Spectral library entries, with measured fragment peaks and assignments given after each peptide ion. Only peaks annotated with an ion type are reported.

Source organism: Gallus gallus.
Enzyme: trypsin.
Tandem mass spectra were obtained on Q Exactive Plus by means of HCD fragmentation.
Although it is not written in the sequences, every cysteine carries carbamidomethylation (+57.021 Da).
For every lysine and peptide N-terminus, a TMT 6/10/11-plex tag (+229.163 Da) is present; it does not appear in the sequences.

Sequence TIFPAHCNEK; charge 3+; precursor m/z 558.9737
102.055 44 E immonium
110.071 999 H immonium
120.081 67 F immonium
230.170 290 tag ion
298.096 33 int. HC
331.218 71 b1
376.275 269 y1
416.305 37 a2
444.301 195 b2
448.762 41 b6++
458.727 118 y5++
487.308 72 y2-H2O
505.318 92 y2
563.372 39 a3
591.369 416 b3
602.336 33 y3-NH3
619.358 183 y3
688.422 62 b4
731.461 108 a5
759.460 355 b5
762.372 64 y4-NH3
779.390 310 y4
916.450 52 y5
Probability correct: 0.99

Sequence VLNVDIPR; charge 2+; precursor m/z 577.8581
112.087 77 R-NH3 immonium
158.092 83 y1-NH3
175.119 308 y1
230.170 562 tag ion
255.144 293 y2-NH3
272.171 287 y2
301.243 217 a1
329.238 268 b1
368.227 44 y3-NH3
385.254 915 y3
442.321 84 b2
556.362 193 b3
655.433 97 b4
770.458 999 b5
826.471 186 y7
883.540 119 b6
Probability correct: 0.99

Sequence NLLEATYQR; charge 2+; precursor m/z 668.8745
101.071 98 Q immonium
136.076 483 Y immonium
158.092 126 y1-NH3
175.119 708 y1
230.170 999 tag ion
286.152 207 y2-NH3
303.178 98 y2
316.219 127 a1
344.213 553 b1
429.301 172 a2
449.213 99 y3-NH3
457.297 438 b2
570.381 338 b3
638.327 379 y5
659.873 135 parent-H2O++
660.363 271 parent-NH3++
699.424 523 b4
767.369 208 y6
770.462 382 b5
853.496 217 b6-H2O
871.510 359 b6
880.451 344 y7
993.534 263 y8
Probability correct: 0.99

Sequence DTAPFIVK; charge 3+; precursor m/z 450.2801
120.080 276 F immonium
230.170 621 tag ion
345.196 94 b1
376.274 999 y1
446.242 150 b2
475.343 543 y2
517.280 593 b3
588.424 158 y3
614.329 121 b4
733.403 168 a5
761.401 306 b5
Probability correct: 0.99

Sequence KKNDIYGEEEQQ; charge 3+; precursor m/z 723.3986
101.071 180 Q immonium
102.055 186 E immonium
147.076 499 y1
230.170 131 tag ion
257.124 243 y2-H2O
258.108 295 y2-NH3
587.380 999 b4++
643.923 230 b5++
725.454 247 b6++
753.966 216 b7++
818.486 509 b8++
883.008 578 b9++
947.529 505 b10++
1011.561 134 b11++
Probability correct: 0.99